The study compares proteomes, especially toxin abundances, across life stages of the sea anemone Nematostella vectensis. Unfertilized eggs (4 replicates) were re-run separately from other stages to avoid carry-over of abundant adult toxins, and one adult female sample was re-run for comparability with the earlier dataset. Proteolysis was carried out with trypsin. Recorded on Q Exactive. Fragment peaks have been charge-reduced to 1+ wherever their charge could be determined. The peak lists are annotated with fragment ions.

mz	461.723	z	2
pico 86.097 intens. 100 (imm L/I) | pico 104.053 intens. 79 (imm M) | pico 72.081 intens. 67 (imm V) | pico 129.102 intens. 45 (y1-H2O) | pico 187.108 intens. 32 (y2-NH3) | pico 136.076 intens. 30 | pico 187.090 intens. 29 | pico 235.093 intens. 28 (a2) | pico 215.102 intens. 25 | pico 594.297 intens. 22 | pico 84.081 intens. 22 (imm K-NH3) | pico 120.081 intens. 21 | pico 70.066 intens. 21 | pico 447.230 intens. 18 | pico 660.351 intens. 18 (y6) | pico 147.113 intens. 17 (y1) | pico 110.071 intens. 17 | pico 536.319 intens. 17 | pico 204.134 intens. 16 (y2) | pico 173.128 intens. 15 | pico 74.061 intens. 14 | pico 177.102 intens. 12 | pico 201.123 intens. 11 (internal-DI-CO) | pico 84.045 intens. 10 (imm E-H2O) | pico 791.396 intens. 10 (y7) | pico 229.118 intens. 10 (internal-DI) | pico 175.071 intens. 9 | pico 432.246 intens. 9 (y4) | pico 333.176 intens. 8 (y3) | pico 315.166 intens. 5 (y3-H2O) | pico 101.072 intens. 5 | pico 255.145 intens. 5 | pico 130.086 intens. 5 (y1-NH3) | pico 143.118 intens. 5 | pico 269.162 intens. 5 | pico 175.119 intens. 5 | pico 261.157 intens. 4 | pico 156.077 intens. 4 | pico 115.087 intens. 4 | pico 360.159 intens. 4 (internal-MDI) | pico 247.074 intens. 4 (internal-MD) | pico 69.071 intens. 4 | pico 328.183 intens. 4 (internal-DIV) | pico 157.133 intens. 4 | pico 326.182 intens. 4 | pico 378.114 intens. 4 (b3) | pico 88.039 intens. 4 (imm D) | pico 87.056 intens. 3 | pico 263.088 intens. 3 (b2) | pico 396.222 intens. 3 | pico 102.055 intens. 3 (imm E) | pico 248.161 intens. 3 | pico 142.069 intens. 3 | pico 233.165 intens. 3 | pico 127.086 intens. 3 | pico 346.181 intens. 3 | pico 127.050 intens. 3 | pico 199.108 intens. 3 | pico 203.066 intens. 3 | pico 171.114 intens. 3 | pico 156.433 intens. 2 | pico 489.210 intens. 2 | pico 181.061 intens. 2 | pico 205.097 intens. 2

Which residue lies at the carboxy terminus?
K, that is, lysine.

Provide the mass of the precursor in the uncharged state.
921.431 Da = 2 × (m/z − 1.00728).

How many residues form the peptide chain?
Number of residues: 8.

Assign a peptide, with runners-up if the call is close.
MMDIVEGK, very high, 99%

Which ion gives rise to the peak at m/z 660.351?
The signal at m/z 660.351 corresponds to y6, namely the last 6 residues (DIVEGK), charge 1+.

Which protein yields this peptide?
Protein kinase domain-containing protein (NEMVEDRAFT_v1g205307, A7S1E1), residues 99 to 106.

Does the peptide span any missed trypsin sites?
Zero missed sites.

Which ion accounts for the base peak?
m/z 86.097 is labelled imm L/I, which refers to the immonium ion of leucine or isoleucine.